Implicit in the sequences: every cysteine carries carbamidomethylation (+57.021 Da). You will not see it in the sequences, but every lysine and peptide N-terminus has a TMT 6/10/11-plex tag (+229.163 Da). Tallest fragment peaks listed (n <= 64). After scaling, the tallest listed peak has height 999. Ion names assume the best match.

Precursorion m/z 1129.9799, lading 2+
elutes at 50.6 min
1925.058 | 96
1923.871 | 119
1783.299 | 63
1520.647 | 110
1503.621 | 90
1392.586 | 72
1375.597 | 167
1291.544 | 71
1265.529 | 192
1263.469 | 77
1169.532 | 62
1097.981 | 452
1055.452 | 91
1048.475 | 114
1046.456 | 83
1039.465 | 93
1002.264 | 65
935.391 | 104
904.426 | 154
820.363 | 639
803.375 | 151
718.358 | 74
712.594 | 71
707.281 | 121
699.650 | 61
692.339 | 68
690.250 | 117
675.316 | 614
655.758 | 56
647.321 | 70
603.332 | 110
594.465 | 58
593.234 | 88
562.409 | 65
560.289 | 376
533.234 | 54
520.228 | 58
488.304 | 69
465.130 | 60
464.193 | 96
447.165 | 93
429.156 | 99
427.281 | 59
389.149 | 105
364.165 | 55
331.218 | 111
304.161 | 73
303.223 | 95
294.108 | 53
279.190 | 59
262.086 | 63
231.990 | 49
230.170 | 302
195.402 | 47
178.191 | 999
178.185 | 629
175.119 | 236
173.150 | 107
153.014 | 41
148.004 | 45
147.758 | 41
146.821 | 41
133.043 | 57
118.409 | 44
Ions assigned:
mz,ion
133.043,imm. C(cam)
175.119,y1
230.170,whole tag
303.223,a1
304.161,y2
331.218,b1
389.149,internal CLD
447.165,y3-NH3
464.193,y3
560.289,b3
593.234,y4
647.321,a4
675.316,b4
690.250,y5-NH3
707.281,y5
803.375,b5
820.363,y6
904.426,b6
935.391,y7
1048.475,y8
1097.981,parent-CH4SO^2
1291.544,y10-CH4SO
1375.597,b10-CH4SO
1392.586,y11-CH4SO
1520.647,y12-CH4SO
Best match: TNDDQTM(ox)CLDINECER
Confidence in the match: 99%
Elemental formula: C84[13C]4H144N25[15N]O37S3 | Calculated monoisotopic mass: 2257.9452 Da | Bond coverage: 13 of 15 | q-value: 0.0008 | Source protein: Fibrillin-1 (FBN1, P35555) | Taxon: Homo sapiens

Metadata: Organism(s): Homo sapiens. Proteolytic enzyme: trypsin. Instrument = Q Exactive; fragmentation = HCD.